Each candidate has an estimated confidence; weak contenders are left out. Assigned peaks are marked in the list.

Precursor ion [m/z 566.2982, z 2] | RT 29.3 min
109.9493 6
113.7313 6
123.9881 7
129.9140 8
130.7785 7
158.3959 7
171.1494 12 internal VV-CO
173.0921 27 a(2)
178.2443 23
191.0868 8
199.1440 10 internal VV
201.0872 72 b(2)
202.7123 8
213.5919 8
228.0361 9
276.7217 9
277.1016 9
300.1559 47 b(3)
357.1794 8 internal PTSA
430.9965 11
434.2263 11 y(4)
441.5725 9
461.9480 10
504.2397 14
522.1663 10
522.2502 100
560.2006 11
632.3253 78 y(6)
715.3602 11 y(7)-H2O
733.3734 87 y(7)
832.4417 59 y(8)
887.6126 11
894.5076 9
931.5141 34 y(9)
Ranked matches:
  AEVVTPTSAEK | high, 99%
Modifications: none | Formula: C48H82N12O19 | Precursor mass error: -0.1 ppm | Explained intensity: 61% | Bond coverage: 5 of 10 | Protein: Beta-N-acetylhexosaminidase (strH, P49610) | Protein's organism: Streptococcus pneumoniae | Precursor neutral mass: 1130.582 Da | Residues the ladder does not order: A1-E2, P6-T7, S8-K11

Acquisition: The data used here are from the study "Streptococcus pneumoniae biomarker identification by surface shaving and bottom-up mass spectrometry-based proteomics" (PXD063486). Source species: Streptococcus pneumoniae. Sample details: strain: CCUG 17113; material: intact cells (surface-shaved peptides); medium: Columbia agar with 5% horse blood; time: 18 h (stationary phase); extract: trypsin surface shaving; method: Orbitrap Fusion Lumos, DDA. Proteins were cut into peptides with trypsin.